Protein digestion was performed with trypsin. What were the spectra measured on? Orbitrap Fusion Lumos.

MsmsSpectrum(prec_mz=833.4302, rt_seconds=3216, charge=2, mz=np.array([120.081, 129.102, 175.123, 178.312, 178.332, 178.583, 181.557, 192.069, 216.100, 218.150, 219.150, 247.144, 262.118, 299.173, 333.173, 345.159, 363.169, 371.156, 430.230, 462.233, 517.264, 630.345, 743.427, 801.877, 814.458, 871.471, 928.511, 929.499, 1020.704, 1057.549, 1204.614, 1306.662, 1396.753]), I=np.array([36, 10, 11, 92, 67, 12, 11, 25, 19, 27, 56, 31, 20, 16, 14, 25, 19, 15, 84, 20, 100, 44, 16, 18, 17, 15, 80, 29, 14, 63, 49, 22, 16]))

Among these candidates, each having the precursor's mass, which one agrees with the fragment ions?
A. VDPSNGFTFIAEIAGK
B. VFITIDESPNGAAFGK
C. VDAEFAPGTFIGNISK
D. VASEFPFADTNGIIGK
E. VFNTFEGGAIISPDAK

E, peptide VFNTFEGGAIISPDAK. Matching the b and y ions to the spectrum gives 0 for A, 1 for B, 0 for C, 0 for D and 12 for E.

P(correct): 99%
Interpreted peaks: 120.081 is immonium F | 129.102 is y1-H2O+ | 216.100 is internal NT | 218.150 is y2+ | 219.150 is a2+ | 247.144 is b2+ | 262.118 is internal FN | 299.173 is internal GGAI | 333.173 is y3+ | 371.156 is internal SPDA | 430.230 is y4+ | 462.233 is b4+ | 517.264 is y5+ | 630.345 is y6+ | 743.427 is y7+ | 814.458 is y8+ | 928.511 is y10+ | 1057.549 is y11+ | 1204.614 is y12+